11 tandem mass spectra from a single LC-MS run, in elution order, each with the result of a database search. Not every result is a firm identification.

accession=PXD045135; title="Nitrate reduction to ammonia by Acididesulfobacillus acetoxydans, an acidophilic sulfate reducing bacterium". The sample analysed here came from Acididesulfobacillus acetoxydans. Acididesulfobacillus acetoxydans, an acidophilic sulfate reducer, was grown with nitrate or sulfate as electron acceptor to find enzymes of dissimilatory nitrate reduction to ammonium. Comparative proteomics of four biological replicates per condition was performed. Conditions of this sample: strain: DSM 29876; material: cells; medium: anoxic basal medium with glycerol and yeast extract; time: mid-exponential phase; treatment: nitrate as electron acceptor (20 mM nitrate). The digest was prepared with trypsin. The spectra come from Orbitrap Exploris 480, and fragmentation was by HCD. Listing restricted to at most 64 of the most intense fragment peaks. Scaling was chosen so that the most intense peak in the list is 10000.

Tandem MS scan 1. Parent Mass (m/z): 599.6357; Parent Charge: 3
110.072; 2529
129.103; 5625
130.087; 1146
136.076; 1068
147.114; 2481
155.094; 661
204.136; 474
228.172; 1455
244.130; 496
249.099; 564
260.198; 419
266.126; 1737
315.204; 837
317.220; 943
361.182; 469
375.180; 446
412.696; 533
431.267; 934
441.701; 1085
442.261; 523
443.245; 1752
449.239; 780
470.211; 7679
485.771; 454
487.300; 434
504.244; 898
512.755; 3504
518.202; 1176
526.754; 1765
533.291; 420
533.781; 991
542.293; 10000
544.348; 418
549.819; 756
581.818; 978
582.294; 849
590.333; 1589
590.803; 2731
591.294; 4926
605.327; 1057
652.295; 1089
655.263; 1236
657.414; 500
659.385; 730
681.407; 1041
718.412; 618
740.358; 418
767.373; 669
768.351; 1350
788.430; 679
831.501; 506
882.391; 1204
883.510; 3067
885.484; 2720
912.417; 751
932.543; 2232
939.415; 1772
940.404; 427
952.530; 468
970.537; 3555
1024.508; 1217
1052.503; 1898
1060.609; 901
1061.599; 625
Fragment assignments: 147.114 y1 +K, 659.385 y5, 788.430 y6 +E, 885.484 y7 +P, 443.245 y7(2+), 652.295 b6, 375.180 b7(2+) +P, 912.417 b8 +Y, 129.103 y1-H2O, 130.087 y1-NH3, 136.076 Imm-Y
Assignment: TGDKYSPYPEEINRK (confidence 90%)
Elemental formula: C79H121N21O27 | Monoisotopic mass: 1795.8741 Da
Probable second peptide in the scan: DMRDHLNGIK, charge 2, m/z 599.81; its peaks: 260.198 y2, 317.220 y3, 431.267 y4, 518.202 b4, 544.348 y5, 655.263 b5, 681.407 y6, 768.351 b6, 882.391 b7, 939.415 b8, 1052.503 b9

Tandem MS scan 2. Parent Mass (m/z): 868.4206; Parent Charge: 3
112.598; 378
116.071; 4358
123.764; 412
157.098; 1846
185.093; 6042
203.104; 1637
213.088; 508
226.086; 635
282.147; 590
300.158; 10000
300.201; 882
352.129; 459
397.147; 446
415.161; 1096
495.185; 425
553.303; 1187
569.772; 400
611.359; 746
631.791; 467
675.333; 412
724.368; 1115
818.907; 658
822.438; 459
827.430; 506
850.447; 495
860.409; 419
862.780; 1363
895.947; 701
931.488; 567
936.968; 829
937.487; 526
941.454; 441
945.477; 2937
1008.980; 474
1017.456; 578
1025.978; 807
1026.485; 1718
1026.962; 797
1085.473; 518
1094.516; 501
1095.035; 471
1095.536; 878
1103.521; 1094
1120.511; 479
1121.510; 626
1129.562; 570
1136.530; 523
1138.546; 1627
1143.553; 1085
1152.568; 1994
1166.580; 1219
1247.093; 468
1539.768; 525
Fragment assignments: 116.071 y1 +P, 203.104 y2 +S, 300.158 y3 +P, 553.303 y6 +PGV, 415.161 b4, 569.772 b11(2+), 1025.978 b20(2+), 1152.568 b23(2+) +PGV, 185.093 y2-H2O, 282.147 y3-H2O, 724.368 y15-H2O(2+), 226.086 b2-H2O, 397.147 b4-H2O, 495.185 b5-NH3, 1120.511 b11-H2O, 1121.510 b11-NH3, 1017.456 b20-NH3(2+), 1094.516 b22-NH3(2+), 1143.553 b23-H2O(2+), 157.098 int(GV), 1026.485 b20(2+) M+1
Assignment: ENGNPPKADNTPAGNTDKTQPGVPSP (confidence 60%)

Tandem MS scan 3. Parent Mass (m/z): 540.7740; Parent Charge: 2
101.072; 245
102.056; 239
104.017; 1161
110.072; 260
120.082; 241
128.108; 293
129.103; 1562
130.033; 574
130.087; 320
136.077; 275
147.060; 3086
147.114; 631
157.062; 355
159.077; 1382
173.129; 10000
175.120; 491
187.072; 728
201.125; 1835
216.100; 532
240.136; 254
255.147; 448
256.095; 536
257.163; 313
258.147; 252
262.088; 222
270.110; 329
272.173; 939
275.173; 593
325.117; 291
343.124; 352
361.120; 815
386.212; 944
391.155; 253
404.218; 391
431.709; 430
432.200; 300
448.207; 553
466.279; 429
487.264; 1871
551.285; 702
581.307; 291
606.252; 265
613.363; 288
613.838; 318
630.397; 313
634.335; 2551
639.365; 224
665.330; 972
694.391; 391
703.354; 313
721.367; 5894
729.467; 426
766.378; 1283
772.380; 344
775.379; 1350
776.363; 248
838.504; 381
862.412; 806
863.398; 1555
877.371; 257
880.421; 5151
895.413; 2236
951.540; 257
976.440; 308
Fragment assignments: 147.114 y1 +K, 275.173 y2 +Q, 404.218 y3 +E, 551.285 y4 +F, 665.330 y5 +N, 766.378 y6 +T, 880.421 y7 +N, 201.125 b2 +SI, 129.103 y1-H2O, 130.087 y1-NH3, 257.163 y2-H2O, 258.147 y2-NH3, 862.412 y7-H2O, 863.398 y7-NH3, 431.709 y7-H2O(2+), 432.200 y7-NH3(2+), 173.129 a2, 216.100 int(NT), 101.072 Imm-Q, 102.056 Imm-E, 120.082 Imm-F
Assignment: SINTNFEQK (confidence 99%)
Elemental formula: C46H73N13O17 | Monoisotopic mass: 1079.5247 Da

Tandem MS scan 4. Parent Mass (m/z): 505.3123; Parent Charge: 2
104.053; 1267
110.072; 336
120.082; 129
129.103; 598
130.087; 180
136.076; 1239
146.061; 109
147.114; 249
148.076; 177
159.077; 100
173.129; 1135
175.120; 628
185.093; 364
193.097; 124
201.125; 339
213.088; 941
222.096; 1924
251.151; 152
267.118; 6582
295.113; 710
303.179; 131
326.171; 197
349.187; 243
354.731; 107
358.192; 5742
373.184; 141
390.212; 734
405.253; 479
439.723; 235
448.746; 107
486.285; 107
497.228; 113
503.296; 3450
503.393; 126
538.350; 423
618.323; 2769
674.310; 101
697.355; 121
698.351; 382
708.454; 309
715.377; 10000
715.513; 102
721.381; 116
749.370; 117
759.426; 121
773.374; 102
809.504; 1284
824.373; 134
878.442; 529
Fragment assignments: 175.120 y1 +R, 538.350 y4 +HIL, 708.454 y6 +GI, 354.731 y6(2+), 809.504 y7 +T, 405.253 y7(2+), 201.125 b2 +TV, 173.129 a2, 110.072 Imm-H
Assignment: TVTGIHILR (confidence 90%)
Elemental formula: C45H80N14O12 | Monoisotopic mass: 1008.6080 Da
Probable second peptide in the scan: MYPDLSQR, charge 2, m/z 505.25; its peaks: 295.113 b2, 303.179 y2, 390.212 y3, 503.296 y4, 618.323 y5, 715.377 y6, 878.442 y7

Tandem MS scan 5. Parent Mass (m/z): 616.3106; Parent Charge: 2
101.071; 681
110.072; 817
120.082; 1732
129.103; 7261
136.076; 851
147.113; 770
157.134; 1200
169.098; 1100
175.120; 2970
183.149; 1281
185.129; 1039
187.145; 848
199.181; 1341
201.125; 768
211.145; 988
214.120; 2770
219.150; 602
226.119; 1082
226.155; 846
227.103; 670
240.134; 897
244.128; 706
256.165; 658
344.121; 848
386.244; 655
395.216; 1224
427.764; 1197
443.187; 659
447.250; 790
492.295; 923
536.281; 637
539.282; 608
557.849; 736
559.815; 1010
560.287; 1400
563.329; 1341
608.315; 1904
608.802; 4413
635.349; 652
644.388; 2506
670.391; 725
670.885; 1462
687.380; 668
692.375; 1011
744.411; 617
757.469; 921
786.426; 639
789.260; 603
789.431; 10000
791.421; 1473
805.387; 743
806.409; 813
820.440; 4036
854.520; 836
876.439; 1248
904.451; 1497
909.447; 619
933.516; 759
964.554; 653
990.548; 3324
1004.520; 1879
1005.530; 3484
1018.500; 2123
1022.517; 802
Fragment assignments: 147.113 y1 +K, 805.387 y6, 904.451 y7 +V, 1018.500 y8 +N, 214.120 b2 +NV, 129.103 y1-H2O, 101.071 Imm-Q
Assignment: NVNVTWNQEK (confidence 90%)
Elemental formula: C53H82N16O18 | Monoisotopic mass: 1230.5993 Da

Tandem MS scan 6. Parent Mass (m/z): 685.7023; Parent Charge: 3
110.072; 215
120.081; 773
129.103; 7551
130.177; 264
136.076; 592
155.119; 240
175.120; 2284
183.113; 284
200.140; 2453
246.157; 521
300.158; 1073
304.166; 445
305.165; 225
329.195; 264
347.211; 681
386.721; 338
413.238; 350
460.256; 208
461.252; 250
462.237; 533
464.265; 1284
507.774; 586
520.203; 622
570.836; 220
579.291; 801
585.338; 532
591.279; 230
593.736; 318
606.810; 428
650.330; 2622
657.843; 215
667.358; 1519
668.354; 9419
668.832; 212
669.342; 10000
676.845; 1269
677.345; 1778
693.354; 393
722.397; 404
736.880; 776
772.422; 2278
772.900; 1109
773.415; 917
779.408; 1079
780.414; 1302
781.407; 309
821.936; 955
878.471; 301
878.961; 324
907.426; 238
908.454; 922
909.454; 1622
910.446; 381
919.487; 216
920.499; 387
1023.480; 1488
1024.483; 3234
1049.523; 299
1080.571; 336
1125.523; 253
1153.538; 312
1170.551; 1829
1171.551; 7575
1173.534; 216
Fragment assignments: 175.120 y1 +R, 246.157 y2 +A, 585.338 y5 +PEI, 722.397 y6 +H, 1080.571 y9 +TEK, 657.843 y11(2+) +AY, 693.354 y12(2+) +A, 736.880 y13(2+) +S, 821.936 y15(2+) +VA, 878.471 y16(2+) +L, 300.158 b3 +ADL, 413.238 b4 +L, 667.358 b13(2+), 110.072 Imm-H, 136.076 Imm-Y
Assignment: ADLLVASAAYTEKHPEIAR (confidence 90%)
Elemental formula: C91H147N25O29 | Monoisotopic mass: 2054.0797 Da
Probable second peptide in the scan: AKFDETVDAAFR, charge 2, m/z 685.34; its peaks: 200.140 b2, 347.211 b3, 462.237 b4, 464.265 y4, 579.291 y5, 591.279 b5, 779.408 y7, 908.454 y8, 1023.480 y9, 1170.551 y10

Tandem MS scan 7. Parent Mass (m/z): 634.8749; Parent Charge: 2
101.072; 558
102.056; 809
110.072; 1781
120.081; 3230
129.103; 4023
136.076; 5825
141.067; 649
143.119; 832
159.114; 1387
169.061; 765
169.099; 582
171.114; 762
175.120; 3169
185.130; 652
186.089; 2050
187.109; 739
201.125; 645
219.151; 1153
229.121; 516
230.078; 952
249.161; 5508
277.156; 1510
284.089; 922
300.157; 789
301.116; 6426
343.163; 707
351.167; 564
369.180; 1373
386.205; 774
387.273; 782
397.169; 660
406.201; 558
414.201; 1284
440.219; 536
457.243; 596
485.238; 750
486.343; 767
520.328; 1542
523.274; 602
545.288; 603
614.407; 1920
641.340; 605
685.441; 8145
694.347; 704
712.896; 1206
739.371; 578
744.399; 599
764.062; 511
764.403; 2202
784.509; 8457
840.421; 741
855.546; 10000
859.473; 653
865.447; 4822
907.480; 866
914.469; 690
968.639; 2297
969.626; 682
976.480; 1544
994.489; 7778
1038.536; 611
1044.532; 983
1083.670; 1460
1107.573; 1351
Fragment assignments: 175.120 y1 +R, 387.273 y3 +VI, 486.343 y4 +V, 614.407 y5 +Q, 685.441 y6 +A, 784.509 y7 +V, 855.546 y8 +A, 968.639 y9 +L, 186.089 b2 +AN, 301.116 b3 +D, 414.201 b4 +L, 485.238 b5 +A, 169.061 b2-NH3, 284.089 b3-NH3, 865.447 b9-NH3, 386.205 a4, 457.243 a5, 143.119 int(AV-CO), 171.114 int(AV), 185.130 int(LA), 201.125 int(DL-CO), 229.121 int(DL), 230.078 int(ND), 300.157 int(DLA), 343.163 int(NDL), 101.072 Imm-Q
Assignment: ANDLAVAQVVIR (confidence 99%)
Elemental formula: C55H97N17O17 | Monoisotopic mass: 1267.7248 Da

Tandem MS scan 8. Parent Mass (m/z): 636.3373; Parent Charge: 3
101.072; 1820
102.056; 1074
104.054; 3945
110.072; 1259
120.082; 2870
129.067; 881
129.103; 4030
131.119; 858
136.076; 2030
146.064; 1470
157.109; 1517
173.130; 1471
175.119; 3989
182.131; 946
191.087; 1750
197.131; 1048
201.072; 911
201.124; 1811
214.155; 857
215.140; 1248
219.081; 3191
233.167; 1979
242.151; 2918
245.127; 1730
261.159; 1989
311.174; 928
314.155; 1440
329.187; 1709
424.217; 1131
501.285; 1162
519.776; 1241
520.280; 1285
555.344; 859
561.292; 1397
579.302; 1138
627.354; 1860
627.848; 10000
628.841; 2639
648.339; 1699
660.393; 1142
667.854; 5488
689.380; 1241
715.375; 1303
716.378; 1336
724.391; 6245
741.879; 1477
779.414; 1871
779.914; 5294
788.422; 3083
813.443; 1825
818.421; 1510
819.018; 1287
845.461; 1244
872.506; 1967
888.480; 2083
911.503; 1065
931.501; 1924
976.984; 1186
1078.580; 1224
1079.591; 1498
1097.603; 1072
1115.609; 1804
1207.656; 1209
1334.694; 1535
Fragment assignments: 261.159 y3 +GGK, 424.217 y4 +Y, 561.292 y5 +H, 689.380 y6 +K, 818.421 y7 +E, 931.501 y8 +L, 1078.580 y9 +F, 1334.694 y12 +GAQ, 667.854 y12(2+), 724.391 y13(2+) +I, 788.422 y14(2+) +Q, 888.480 y16(2+) +SI, 219.081 b2 +MS, 129.103 y1-H2O, 715.375 y13-H2O(2+), 779.414 y14-H2O(2+), 779.914 y14-NH3(2+), 201.072 b2-H2O, 314.155 b3-H2O, 191.087 a2, 129.067 int(GA), 173.130 int(SI-CO), 201.124 int(SI), 214.155 int(IQ-CO), 242.151 int(IQ), 311.174 int(SIQ-H2O), 329.187 int(SIQ), 101.072 Imm-Q, 102.056 Imm-E, 104.054 Imm-M, 110.072 Imm-H, 120.082 Imm-F, 136.076 Imm-Y, 1079.591 y9 M+1
Assignment: MSIQIGAQFLEKHYGGK (confidence 99%)
Elemental formula: C86H135N23O24S | Monoisotopic mass: 1905.9771 Da

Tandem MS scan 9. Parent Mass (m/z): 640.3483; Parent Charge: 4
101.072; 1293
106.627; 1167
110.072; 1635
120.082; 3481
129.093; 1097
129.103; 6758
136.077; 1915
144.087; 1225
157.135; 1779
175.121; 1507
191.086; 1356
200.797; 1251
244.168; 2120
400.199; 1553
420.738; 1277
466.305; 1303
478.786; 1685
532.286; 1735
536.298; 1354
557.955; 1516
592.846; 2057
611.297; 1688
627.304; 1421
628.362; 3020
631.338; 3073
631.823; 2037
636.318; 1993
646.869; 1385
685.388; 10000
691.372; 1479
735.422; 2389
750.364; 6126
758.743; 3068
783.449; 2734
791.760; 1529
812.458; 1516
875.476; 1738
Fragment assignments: 175.121 y1 +R, 478.786 y8(2+), 536.298 y9(2+) +D, 592.846 y10(2+) +L, 628.362 y11(2+) +A, 685.388 y12(2+) +N, 783.449 y14(2+) +PV, 532.286 b5-NH3, 101.072 a1, 110.072 Imm-H
Assignment: QVHIASEGNGPVNALDQALREALR (confidence 90%)
Elemental formula: C108H180N36O36 | Monoisotopic mass: 2557.3361 Da

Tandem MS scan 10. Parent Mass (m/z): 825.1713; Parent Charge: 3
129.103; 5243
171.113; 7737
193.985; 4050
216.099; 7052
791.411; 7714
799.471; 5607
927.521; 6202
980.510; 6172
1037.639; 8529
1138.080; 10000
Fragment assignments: 799.471 y7, 927.521 y8 +Q, 1037.639 b11
Assignment: ILAAGVKGVDIPLSVLQTLPEALR (confidence 60%)

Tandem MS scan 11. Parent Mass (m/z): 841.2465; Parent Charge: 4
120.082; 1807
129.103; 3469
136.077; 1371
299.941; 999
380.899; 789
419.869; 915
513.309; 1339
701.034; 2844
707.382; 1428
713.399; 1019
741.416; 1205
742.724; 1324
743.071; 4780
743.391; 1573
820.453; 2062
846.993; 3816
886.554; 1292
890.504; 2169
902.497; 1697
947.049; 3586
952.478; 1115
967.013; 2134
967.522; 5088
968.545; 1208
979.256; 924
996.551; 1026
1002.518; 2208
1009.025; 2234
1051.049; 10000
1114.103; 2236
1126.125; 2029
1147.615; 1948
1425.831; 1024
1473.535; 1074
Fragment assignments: 513.309 y5, 1425.831 y14, 713.399 y14(2+), 846.993 y17(2+) +PAV, 890.504 y18(2+) +S, 947.049 y19(2+) +I, 886.554 b8, 136.077 Imm-Y
Assignment: ALKPSLIYLIGGSGVISPAVSEEIAAALKPAAVR (confidence 60%)